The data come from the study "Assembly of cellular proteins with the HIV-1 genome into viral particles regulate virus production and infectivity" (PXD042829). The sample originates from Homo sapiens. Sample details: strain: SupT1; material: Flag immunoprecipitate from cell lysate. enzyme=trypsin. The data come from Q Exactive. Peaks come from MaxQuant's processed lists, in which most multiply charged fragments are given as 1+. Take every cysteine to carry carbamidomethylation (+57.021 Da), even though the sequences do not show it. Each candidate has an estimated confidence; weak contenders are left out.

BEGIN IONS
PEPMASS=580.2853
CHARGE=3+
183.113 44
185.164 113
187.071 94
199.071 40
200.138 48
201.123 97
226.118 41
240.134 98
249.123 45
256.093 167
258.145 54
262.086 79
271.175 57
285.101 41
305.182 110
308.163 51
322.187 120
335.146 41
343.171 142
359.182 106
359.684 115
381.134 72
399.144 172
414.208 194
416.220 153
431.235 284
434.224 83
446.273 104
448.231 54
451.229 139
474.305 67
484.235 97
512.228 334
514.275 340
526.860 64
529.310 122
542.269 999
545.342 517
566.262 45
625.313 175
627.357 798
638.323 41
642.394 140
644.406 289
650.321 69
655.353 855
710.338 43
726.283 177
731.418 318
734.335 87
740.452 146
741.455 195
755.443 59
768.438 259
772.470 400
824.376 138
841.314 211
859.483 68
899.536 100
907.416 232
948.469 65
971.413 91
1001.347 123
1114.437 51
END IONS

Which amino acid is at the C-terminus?
Lysine, K.

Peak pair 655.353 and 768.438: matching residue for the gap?
gap=113.085; residue=leucine or isoleucine (L/I); residue mass=113.084

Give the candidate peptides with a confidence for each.
RGEAQLLM(ox)NEFESAK (prob. 0.99)

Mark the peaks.
  200.138 y2-H2O+
  201.123 y2-NH3+
  305.182 y3+
  343.171 b3+
  414.208 b4+
  416.220 y4-H2O+
  434.224 y4+
  514.275 a5+
  542.269 b5+
  627.357 a6+
  638.323 b6-NH3+
  655.353 b6+
  710.338 y6+
  768.438 b7+
  824.376 y7+
  907.416 y8-CH4SO+
  971.413 y8+

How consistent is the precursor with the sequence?
We calculate m/z 580.2858, so the error is -0.9 ppm.

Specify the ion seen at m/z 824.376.
m/z 824.376 represents y7+, namely the last 7 residues (NEFESAK), charge 1+.

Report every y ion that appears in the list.
y3, y4, y6, y7 and y8.